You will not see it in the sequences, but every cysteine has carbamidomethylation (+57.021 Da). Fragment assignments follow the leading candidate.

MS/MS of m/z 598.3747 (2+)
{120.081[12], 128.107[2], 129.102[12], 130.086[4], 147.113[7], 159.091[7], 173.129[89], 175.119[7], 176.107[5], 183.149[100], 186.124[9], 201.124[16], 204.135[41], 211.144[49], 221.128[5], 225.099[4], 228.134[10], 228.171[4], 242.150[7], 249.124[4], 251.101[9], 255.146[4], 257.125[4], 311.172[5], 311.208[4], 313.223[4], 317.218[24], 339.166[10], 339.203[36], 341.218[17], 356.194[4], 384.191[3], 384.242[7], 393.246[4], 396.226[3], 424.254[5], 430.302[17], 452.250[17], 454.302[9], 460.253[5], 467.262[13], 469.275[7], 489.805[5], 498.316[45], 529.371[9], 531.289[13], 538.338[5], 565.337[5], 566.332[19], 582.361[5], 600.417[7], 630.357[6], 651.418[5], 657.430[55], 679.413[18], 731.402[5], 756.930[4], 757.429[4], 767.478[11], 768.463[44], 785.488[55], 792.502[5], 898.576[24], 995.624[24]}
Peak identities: 147.11 y1 +K | 204.14 y2 +G | 317.22 y3 +I | 430.30 y4 +L | 529.37 y5 +V | 657.43 y7 +GA | 785.49 y8 +Q | 393.25 y8(2+) | 898.58 y9 +L | 995.62 y10 +P | 498.32 y10(2+) | 201.12 b2 +SI | 129.10 y1-18 | 130.09 y1-17 | 186.12 y2-18 | 768.46 y8-17 | 489.81 y10-17(2+) | 173.13 a2 | 183.15 int IP-28 | 211.14 int IP | 228.13 int GAV | 242.15 int LQ | 257.13 int QGA | 339.20 int PLQ | 341.22 int GAVL | 356.19 int QGAV | 396.23 int PLQG | 467.26 int PLQGA | 566.33 int PLQGAV
Shortlist: {"SIPLQGAVLIGK": "99%"}
Mods: none
Formula: C55H98N14O15
Intensity explained: 76%
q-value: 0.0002
Precursor neutral mass: 1194.735 Da

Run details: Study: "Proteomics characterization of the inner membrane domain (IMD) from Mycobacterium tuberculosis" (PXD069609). The sample was sourced from Mycobacterium tuberculosis TBR27. Sample conditions: material: inner membrane domain fraction; medium: Middlebrook 7H9 with OADC. Digestion was done with trypsin. MS instrument: Q Exactive.